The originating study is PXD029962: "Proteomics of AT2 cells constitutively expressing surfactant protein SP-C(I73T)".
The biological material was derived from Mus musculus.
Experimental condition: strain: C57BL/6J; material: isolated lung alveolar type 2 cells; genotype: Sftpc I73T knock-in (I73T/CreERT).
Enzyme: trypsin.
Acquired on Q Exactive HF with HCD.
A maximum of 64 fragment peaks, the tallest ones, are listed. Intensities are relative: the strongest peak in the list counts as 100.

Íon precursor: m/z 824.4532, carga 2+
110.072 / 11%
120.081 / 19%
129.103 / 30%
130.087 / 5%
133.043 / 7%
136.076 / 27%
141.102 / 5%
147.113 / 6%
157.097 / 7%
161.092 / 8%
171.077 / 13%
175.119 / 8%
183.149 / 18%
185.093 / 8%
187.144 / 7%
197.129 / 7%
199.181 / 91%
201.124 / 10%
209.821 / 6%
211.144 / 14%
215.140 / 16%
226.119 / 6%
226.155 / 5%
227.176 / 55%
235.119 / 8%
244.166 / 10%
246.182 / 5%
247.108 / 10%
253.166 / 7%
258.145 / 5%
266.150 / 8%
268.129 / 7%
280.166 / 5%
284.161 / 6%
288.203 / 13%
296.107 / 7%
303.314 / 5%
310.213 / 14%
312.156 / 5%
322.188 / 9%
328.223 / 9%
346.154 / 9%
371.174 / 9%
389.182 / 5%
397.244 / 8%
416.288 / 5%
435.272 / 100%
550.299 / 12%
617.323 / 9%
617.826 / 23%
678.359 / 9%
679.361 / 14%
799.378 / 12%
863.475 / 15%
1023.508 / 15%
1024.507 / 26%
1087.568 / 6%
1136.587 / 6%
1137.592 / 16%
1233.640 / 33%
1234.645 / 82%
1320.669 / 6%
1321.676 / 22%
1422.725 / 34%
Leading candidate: ILTSPLC[Carbamidomethyl]K[Carbamidomethyl]QDLRF
Confidence: 0.90
Other candidates: n/a
Modified residues: carbamidomethylation on C7 and carbamidomethylation on K8 | Calculated mass: 1646.8814 Da | Error: +6.3 ppm | Share of listed intensity explained: 52% | Bond coverage: 10 of 12 | Neutral mass: 1646.892 Da | Order not fixed by the main ion series: R12-F13
Peak assignments: [(322.19, "y2 +RF"), (435.27, "y3 +L"), (550.30, "y4 +D"), (678.36, "y5 +Q"), (863.48, "y6 +K[Carbamidomethyl]"), (1023.51, "y7 +C[Carbamidomethyl]"), (1136.59, "y8 +L"), (1233.64, "y9 +P"), (617.32, "y9++"), (1320.67, "y10 +S"), (227.18, "b2 +IL"), (328.22, "b3 +T"), (310.21, "b3-H2O"), (397.24, "b4-H2O"), (199.18, "a2"), (157.10, "internal SP-CO"), (183.15, "internal PL-CO"), (185.09, "internal SP"), (187.14, "internal LT-CO"), (197.13, "internal LT-H2O"), (211.14, "internal PL"), (215.14, "internal LT"), (346.15, "internal C[Carbamidomethyl]K[Carbamidomethyl]"), (371.17, "internal PLC[Carbamidomethyl]"), (799.38, "internal PLC[Carbamidomethyl]K[Carbamidomethyl]QD"), (120.08, "imm(F)"), (133.04, "imm(C(cam))")]